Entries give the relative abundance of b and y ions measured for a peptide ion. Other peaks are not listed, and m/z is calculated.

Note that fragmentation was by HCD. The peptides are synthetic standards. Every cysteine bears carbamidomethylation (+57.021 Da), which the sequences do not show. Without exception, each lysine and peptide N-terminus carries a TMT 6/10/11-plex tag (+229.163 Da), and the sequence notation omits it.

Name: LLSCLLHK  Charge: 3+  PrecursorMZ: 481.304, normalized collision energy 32
257.171	0.81 [y2²⁺]
313.713	0.16 [y3²⁺]
343.254	0.06 [b1]
370.255	0.01 [y4²⁺]
376.276	0.62 [y1]
450.270	0.02 [y5²⁺]
456.338	0.09 [b2]
493.786	0.02 [y6²⁺]
513.335	1.00 [y2]
533.818	0.06 [b7²⁺]
543.370	0.11 [b3]
550.328	0.04 [y7²⁺]
626.419	0.24 [y3]
703.401	0.57 [b4]
739.503	0.03 [y4]
816.485	0.54 [b5]
929.569	0.27 [b6]

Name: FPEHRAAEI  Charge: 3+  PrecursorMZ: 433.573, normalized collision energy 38
132.102	0.29 [y1]
348.693	0.03 [y6²⁺]
370.700	0.08 [b4²⁺]
377.239	1.00 [b1]
448.751	0.46 [b5²⁺]
474.291	0.03 [b2]
484.269	0.25 [b6²⁺]
519.788	0.30 [b7²⁺]
559.320	0.09 [y5]
584.309	0.28 [b8²⁺]
603.334	0.37 [b3]
696.379	0.11 [y6]
740.393	0.05 [b4]
825.421	0.02 [y7]

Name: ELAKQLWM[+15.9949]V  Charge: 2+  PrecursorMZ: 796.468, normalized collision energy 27
265.122	0.12 [y2]
359.213	0.17 [b1]
450.800	0.08 [b4²⁺]
451.201	0.17 [y3]
472.297	0.10 [b2]
514.829	0.15 [b5²⁺]
543.334	0.09 [b3]
564.285	0.03 [y4]
571.371	0.59 [b6²⁺]
664.411	1.00 [b7²⁺]
692.344	0.02 [y5]
737.928	0.96 [b8²⁺]
900.592	0.07 [b4]
1028.651	0.06 [b5]
1049.602	0.04 [y6]
1120.639	0.06 [y7]
1141.734	0.12 [b6]
1233.723	0.07 [y8]
1327.814	0.06 [b7]